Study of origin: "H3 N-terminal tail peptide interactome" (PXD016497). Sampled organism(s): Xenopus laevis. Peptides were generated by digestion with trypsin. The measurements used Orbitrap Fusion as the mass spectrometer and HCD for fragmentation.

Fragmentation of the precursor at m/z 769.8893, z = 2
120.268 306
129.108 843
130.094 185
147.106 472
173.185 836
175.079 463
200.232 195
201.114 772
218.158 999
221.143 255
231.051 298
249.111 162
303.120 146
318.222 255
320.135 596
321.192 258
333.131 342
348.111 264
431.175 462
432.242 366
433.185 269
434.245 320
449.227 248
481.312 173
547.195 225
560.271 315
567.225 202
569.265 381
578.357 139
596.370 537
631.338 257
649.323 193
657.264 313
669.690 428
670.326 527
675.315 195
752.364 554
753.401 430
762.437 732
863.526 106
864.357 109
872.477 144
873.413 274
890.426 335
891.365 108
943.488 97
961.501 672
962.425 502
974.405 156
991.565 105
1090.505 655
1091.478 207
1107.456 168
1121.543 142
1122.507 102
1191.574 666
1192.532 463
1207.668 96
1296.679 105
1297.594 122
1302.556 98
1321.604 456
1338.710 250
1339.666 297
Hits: {"SLFTEAQSKDVDAK": "90%"}
PTMs: none | Elemental formula: C66H107N17O25 | Mass error: +1.1 ppm | Matched intensity: 31% | Bond coverage: 8 of 13 | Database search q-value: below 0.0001 | Precursor neutral mass: 1537.764 Da
Identified fragments:
120.268 306 ?
129.108 843 ?
130.094 185 ?
147.106 472 y1
173.185 836 ?
175.079 463 ?
200.232 195 ?
201.114 772 b2
218.158 999 y2
221.143 255 ?
231.051 298 ?
249.111 162 ?
303.120 146 ?
318.222 255 ?
320.135 596 ?
321.192 258 ?
333.131 342 ?
348.111 264 ?
431.175 462 ?
432.242 366 y4
433.185 269 ?
434.245 320 ?
449.227 248 b4
481.312 173 ?
547.195 225 ?
560.271 315 b5-18
567.225 202 ?
569.265 381 ?
578.357 139 ?
596.370 537 ?
631.338 257 ?
649.323 193 b6
657.264 313 ?
669.690 428 ?
670.326 527 ?
675.315 195 ?
752.364 554 ?
753.401 430 ?
762.437 732 ?
863.526 106 ?
864.357 109 ?
872.477 144 y8-18
873.413 274 y8-17
890.426 335 y8
891.365 108 ?
943.488 97 y9-18
961.501 672 y9
962.425 502 ?
974.405 156 ?
991.565 105 ?
1090.505 655 y10
1091.478 207 ?
1107.456 168 ?
1121.543 142 ?
1122.507 102 ?
1191.574 666 y11
1192.532 463 ?
1207.668 96 ?
1296.679 105 ?
1297.594 122 ?
1302.556 98 ?
1321.604 456 b12
1338.710 250 ?
1339.666 297 ?